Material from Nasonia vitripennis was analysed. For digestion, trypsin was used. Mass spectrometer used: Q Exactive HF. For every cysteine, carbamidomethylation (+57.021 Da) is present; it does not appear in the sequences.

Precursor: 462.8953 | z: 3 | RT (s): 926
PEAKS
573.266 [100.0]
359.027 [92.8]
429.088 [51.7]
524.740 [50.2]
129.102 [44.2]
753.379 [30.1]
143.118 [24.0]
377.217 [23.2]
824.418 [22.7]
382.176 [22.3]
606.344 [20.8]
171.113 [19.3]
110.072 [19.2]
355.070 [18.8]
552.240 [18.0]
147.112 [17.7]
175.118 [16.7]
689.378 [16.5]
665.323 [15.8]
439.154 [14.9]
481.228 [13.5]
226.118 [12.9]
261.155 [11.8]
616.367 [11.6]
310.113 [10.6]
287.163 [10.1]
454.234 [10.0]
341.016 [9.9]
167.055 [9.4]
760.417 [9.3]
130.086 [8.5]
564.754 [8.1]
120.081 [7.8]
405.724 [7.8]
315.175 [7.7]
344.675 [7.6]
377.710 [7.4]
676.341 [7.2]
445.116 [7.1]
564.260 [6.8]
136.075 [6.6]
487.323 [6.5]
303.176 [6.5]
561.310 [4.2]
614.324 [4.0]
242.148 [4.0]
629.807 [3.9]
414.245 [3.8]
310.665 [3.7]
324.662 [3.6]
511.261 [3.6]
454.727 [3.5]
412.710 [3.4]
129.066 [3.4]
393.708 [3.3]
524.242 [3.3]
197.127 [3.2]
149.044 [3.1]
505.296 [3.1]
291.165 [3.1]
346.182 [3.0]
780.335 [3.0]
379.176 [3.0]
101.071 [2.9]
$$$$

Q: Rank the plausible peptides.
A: GALPSASDDNQRR (99%)

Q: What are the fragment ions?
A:
101.071: a2
129.066: b2
175.118: y1
242.148: b3
287.163: y4^2+
344.675: y5^2+
481.228: y8^2+
524.740: y9^2+
564.260: y10-18^2+
564.754: y10-17^2+
573.266: y10^2+
629.807: y11^2+
665.323: y12^2+
Likely also present: VAM[Oxidation]TTLGSK, charge 2, m/z 462.25; its peaks: y1 147.112, b2 171.113, y3 291.165, y5 505.296, y6 606.344, y7 753.379, y8 824.418